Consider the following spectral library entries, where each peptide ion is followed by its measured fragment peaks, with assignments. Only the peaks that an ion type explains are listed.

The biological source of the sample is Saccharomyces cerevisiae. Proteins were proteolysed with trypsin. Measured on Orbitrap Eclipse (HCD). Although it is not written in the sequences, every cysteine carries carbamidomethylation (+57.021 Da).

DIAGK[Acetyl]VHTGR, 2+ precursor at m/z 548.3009
110.071(2) <immonium H>
126.092(16) <immonium K(ac)-NH3>
175.120(6) <y1>
201.124(100) <a2>
228.135(3) <int GK[Acetyl]>
229.119(32) <b2>
232.141(8) <y2>
299.173(13) <int AGK[Acetyl]>
300.157(7) <b3>
333.189(15) <y3>
357.179(3) <b4>
370.215(6) <y6^2>
389.721(3) <y7-H2O^2>
398.726(20) <y7^2>
425.240(7) <y8-H2O^2>
434.245(48) <y8^2>
452.239(3) <y4-H2O>
470.249(42) <y4>
490.787(7) <y9^2>
527.285(6) <b5>
539.296(5) <precursor-H2O^2>
569.317(35) <y5>
739.423(10) <y6>
763.410(3) <b7>
796.445(55) <y7>
849.472(3) <y8-H2O>
850.461(3) <y8-NH3>
867.481(79) <y8>
Reliability: very strong, 99%

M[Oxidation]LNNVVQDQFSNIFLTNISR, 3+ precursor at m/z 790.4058
175.120(18) <y1>
187.145(34) <int LT-CO>
215.140(16) <int LT>
233.133(10) <a2>
244.094(12) <int QD>
261.127(11) <b2>
489.280(16) <y4>
588.283(39) <b5>
590.328(35) <y5>
687.352(22) <b6>
703.412(38) <y6>
815.407(10) <b7>
850.479(100) <y7>
963.562(16) <y8>
1077.605(17) <y9>
1164.640(27) <y10>
1311.711(11) <y11>
Reliability: very strong, 99%

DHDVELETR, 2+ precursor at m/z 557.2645
110.071(14) <immonium H>
175.119(22) <y1>
225.099(26) <a2>
235.083(8) <b2-H2O>
253.093(84) <b2>
259.140(11) <y2-NH3>
276.167(30) <y2>
350.110(11) <b3-H2O>
368.120(35) <b3>
405.210(8) <y3>
467.189(9) <b4>
499.749(27) <y8^2>
518.293(16) <y4>
548.257(15) <precursor-H2O^2>
647.336(32) <y5>
746.405(45) <y6>
861.431(100) <y7>
Reliability: very strong, 99%

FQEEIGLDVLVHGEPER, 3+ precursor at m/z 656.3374
175.120(14) <y1>
259.093(19) <int EE>
259.109(23) <b2-NH3>
276.135(58) <b2>
286.141(13) <int GLD>
362.674(23) <y6^2>
385.210(11) <int GLDV>
399.225(11) <int IGLD>
401.216(33) <y3>
405.178(15) <b3>
518.285(15) <y9^2>
534.222(10) <b4>
575.798(14) <y10^2>
587.280(62) <y5>
660.851(67) <y12^2>
717.393(34) <y13^2>
724.340(100) <y6>
772.909(9) <y14-H2O^2>
781.915(14) <y14^2>
823.408(55) <y7>
837.430(13) <y15-H2O^2>
846.436(31) <y15^2>
901.953(10) <y16-NH3^2>
936.492(47) <y8>
1035.562(18) <y9>
1150.588(37) <y10>
1263.673(9) <y11>
1320.695(29) <y12>
Reliability: very strong, 99%